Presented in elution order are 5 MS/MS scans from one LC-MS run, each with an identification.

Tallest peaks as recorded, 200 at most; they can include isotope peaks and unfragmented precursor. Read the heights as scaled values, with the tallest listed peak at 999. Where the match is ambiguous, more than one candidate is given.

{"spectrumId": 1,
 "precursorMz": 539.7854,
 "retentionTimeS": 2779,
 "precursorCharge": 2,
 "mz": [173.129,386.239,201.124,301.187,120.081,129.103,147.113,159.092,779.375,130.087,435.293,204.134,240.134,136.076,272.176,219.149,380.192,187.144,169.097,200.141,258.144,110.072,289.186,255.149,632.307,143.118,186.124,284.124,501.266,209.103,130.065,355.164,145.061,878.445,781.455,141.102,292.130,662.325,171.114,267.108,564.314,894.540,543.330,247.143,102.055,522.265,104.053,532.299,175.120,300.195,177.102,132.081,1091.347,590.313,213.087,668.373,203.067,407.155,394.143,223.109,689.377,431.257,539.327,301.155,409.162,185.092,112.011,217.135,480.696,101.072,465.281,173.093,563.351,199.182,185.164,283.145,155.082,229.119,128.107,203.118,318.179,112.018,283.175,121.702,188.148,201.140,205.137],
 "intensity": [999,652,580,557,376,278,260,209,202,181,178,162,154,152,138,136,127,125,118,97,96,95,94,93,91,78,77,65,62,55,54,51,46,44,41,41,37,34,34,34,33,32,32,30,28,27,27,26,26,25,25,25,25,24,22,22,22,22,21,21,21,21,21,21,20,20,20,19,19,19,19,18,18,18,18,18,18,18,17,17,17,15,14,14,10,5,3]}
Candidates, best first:
- SLVFMDPAAK	99%
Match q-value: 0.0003 | Measured neutral mass: 1077.556 Da | Order taken from the database: S1-L2
Assigned peaks:
ion	m/z
imm(M)	104.053
imm(F)	120.081
y1-H2O	129.103
y1-NH3	130.087
int PA-CO	141.102
y1	147.113
int PA	169.097
a2	173.129
int DP-CO	185.092
y2-H2O	200.141
b2	201.124
int DP	213.087
int VF-CO	219.149
int PAA	240.134
int VF	247.143
int DPA	284.124
y3	289.186
b3	300.195
int DPAA	355.164
y4	386.239
int FMD	394.143
y5	501.266
y6	632.307
y7	779.375
y8	878.445

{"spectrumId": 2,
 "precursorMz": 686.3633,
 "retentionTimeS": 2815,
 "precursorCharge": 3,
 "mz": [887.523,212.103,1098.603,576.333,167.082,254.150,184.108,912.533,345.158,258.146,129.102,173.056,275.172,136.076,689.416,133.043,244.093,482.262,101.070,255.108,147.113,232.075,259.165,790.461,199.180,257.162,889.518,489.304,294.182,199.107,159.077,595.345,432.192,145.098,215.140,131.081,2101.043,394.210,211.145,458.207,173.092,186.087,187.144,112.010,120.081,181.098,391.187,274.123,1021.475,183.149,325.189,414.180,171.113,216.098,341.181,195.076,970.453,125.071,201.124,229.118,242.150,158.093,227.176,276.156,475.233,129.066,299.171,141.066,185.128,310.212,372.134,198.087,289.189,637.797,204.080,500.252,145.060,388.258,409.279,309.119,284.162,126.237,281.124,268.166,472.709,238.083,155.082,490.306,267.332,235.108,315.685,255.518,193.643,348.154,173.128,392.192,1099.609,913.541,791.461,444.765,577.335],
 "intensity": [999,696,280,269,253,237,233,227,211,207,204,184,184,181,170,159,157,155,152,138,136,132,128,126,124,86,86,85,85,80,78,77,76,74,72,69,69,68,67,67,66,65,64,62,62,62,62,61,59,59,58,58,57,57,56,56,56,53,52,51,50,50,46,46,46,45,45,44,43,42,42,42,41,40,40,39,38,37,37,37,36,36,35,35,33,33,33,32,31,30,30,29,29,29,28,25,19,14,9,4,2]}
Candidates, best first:
- ASLC[Carbamidomethyl]ALGQSAPNPTLSTIQK	99%
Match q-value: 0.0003 | Measured neutral mass: 2056.068 Da | Order taken from the database: A1-S2, L3-C4, A5-A10, P11-N12
Assigned peaks:
ion	m/z
imm(Q)	101.070
y1-H2O	129.102
a2	131.081
imm(C(cam))	133.043
b2-H2O	141.066
y1	147.113
b2	159.077
int ALG	242.150
b3-H2O	254.150
y2-H2O	257.162
y2-NH3	258.146
y2	275.172
int LGQ	299.171
int LC[Carbamidomethyl]A	345.158
y3	388.258
b4-H2O	414.180
b4	432.192
y4	489.304
y4 13C	490.306
y5	576.333
y5 13C	577.335
y6	689.416
y7	790.461
y7 13C	791.461
y8	887.523
y10	1098.603
y10 13C	1099.609

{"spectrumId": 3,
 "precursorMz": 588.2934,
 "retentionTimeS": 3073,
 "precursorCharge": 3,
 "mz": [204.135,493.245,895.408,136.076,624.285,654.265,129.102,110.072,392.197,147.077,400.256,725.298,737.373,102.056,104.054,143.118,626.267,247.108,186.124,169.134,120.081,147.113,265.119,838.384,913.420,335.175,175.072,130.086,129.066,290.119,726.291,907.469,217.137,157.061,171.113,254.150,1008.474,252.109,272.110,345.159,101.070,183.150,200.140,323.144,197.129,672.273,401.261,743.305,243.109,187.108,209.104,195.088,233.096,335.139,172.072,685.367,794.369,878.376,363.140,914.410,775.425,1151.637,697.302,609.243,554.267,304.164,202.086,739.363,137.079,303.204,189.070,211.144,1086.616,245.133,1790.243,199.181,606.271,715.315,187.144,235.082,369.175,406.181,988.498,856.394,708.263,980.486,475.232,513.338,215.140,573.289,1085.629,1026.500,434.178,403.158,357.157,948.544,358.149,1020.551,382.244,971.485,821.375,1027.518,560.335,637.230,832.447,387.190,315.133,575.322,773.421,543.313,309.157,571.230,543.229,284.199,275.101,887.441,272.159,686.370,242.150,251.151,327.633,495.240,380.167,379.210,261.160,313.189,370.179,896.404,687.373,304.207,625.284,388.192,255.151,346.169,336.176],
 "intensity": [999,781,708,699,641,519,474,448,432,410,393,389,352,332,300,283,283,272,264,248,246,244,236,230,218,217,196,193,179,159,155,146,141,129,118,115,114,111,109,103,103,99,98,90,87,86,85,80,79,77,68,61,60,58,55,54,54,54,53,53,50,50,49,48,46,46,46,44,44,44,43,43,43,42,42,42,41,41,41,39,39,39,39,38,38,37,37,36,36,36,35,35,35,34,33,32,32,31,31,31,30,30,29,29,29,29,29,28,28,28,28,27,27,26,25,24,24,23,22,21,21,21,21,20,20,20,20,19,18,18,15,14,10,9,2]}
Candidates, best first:
- EYQNHALGIIMTGMGK	99%
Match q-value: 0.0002 | Measured neutral mass: 1761.858 Da | Order taken from the database: E1-H5
Assigned peaks:
ion	m/z
imm(Q)	101.070
a1	102.056
imm(M)	104.054
imm(H)	110.072
y1-H2O	129.102
y1-NH3	130.086
imm(Y)	136.076
imm(Y) 13C	137.079
int LG-CO	143.118
y1	147.113
int LG	171.113
y2-H2O	186.124
y2-NH3	187.108
int GM	189.070
y2	204.135
int HA	209.104
int IM-CO	217.137
int MT	233.096
int ALG	242.150
int QN	243.109
int IM	245.133
int NH	252.109
a2	265.119
b2-H2O	275.101
int LGI	284.199
int MTG	290.119
int NHA	323.144
b5-H2O++	327.633
y3	335.175
y3 13C	336.176
int HALG	379.210
int QNH	380.167
y4	392.197
b3-H2O	403.158
y5-H2O	475.232
y5	493.245
int YQNH	543.229
y6-H2O	606.271
y6	624.285
y6 13C	625.284
b5-H2O	654.265
b5	672.273
a6	715.315
b6-H2O	725.298
b6-NH3	726.291
y7	737.373
b6	743.305
y8-H2O	832.447
b7-H2O	838.384
b7	856.394
b8-H2O	895.408
b8-H2O 13C	896.404
y9	907.469
b8	913.420
y10	1020.551
b9	1026.500

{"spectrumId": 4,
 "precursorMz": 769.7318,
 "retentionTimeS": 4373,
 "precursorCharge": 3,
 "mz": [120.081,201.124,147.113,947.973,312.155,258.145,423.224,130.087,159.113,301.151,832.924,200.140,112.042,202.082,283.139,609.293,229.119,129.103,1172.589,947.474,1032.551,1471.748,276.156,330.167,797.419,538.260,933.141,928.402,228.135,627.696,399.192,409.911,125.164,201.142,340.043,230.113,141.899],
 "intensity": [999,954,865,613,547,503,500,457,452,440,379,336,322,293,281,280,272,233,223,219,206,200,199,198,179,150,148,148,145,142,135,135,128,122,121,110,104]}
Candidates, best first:
- VSNLTQAWRPVFDAIADFEK	90%
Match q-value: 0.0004 | Measured neutral mass: 2306.174 Da | Order taken from the database: V1-N3, T5-Q6, W8-I15
Assigned peaks:
ion	m/z
imm(F)	120.081
y1-H2O	129.103
y1-NH3	130.087
y1	147.113
a2	159.113
int NL-CO	200.140
int NL-CO 13C	201.142
int SN	202.082
int NL	228.135
int TQ	230.113
y2-H2O	258.145
y2	276.156
b3-H2O	283.139
b3	301.151
y3	423.224
y4	538.260
y5	609.293
y13++	797.419
y14++	832.924
y16++	947.474

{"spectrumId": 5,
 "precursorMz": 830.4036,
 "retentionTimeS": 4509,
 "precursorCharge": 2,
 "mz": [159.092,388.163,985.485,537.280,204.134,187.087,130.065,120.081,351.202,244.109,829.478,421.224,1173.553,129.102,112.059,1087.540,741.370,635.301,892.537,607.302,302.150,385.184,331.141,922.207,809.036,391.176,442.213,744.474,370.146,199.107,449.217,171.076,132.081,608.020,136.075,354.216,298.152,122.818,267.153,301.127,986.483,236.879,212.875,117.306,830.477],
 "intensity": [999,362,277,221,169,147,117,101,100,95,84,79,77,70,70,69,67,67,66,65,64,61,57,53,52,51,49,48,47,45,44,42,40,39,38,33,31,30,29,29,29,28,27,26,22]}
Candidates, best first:
- SGWGVSTPFGFWFGK	99%
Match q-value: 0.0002 | Measured neutral mass: 1658.793 Da | Order taken from the database: S1-W3, S6-T7, P8-F9, G10-F11, G14-K15
Assigned peaks:
ion	m/z
imm(F)	120.081
y1-H2O	129.102
imm(W)	159.092
int TP	199.107
y2	204.134
int GW	244.109
int GWG	301.127
int PFG	302.150
b3	331.141
y3	351.202
b4-H2O	370.146
b4	388.163
int GFW	391.176
int PFGF	449.217
y4	537.280
y6	741.370
y8	985.485
y8 13C	986.483
y10	1173.553

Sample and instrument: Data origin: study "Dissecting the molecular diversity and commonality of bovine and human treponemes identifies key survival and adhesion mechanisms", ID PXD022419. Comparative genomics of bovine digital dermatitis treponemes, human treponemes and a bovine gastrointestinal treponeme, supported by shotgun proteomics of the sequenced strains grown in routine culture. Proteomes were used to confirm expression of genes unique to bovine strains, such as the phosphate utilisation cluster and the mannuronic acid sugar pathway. Sample details: organism: Treponema pedis; material: cell pellet. Protein digestion was performed with trypsin. Mass spectrometer used: Q Exactive.